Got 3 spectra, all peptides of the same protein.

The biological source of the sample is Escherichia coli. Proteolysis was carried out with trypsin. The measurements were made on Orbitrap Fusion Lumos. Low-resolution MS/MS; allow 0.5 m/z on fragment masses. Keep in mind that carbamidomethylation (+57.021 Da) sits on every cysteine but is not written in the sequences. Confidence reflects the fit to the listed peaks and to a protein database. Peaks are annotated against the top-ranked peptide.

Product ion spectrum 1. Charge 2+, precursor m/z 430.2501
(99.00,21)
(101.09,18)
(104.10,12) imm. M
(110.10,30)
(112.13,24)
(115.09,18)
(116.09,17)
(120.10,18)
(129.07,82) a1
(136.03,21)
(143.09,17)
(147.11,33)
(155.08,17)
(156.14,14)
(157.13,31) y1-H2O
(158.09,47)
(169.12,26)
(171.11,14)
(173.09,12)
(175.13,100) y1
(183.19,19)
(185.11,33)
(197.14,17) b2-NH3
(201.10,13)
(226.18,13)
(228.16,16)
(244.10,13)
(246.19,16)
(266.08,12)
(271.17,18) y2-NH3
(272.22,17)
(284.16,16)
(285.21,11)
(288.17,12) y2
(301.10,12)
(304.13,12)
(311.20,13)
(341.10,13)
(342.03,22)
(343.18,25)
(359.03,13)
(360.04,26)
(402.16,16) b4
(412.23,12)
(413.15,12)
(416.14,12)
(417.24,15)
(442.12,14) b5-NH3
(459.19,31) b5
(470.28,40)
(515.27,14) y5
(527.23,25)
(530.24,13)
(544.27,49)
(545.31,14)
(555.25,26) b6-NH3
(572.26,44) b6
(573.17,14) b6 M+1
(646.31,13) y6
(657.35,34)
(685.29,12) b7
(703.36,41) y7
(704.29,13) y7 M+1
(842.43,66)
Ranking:
1. RGMGGLIR - 0.99

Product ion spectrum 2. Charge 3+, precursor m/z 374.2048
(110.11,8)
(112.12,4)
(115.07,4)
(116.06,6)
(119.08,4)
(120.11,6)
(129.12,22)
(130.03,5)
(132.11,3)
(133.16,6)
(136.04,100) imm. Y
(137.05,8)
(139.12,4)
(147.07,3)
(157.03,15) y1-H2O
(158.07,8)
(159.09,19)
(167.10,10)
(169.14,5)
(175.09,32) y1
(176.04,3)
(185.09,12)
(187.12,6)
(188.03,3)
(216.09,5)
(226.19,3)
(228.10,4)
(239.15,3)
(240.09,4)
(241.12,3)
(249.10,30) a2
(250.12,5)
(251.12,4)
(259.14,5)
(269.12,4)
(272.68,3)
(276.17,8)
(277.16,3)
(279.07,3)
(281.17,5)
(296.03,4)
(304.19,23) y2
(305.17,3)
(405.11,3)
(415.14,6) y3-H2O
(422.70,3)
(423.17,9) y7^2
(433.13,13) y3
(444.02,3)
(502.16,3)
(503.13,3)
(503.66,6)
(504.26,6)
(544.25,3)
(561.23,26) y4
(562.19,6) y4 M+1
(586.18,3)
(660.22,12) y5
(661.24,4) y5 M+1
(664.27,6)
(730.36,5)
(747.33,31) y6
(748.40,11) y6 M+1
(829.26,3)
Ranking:
1. YIPSVKEER - 0.99

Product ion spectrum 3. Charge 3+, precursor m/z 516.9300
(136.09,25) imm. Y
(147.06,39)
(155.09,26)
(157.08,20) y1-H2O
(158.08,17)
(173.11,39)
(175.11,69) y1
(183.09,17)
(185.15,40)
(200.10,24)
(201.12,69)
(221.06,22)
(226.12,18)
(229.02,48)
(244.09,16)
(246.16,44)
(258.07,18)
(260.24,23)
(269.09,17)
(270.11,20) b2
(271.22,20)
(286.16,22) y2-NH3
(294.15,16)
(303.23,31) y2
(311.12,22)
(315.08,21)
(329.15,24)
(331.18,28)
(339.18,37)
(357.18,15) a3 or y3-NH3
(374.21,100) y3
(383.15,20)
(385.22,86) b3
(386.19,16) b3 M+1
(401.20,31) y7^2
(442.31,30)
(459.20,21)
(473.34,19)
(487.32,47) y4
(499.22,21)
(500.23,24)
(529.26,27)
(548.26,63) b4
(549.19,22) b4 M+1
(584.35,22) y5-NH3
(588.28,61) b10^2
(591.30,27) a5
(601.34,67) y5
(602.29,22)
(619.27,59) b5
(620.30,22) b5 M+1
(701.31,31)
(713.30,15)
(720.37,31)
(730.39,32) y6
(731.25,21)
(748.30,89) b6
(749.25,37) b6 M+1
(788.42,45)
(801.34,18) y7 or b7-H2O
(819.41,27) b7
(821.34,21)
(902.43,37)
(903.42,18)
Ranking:
1. RIDYAEAENLAQR - 0.99

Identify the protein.
Phosphoenolpyruvate-dependent phosphotransferase system (ptsP, P37177).

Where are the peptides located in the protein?
YIPSVKEER (98-106), RIDYAEAENLAQR (705-717), RGMGGLIR (738-745).

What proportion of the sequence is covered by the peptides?
Residue count: 30 covered of 748 total (4%).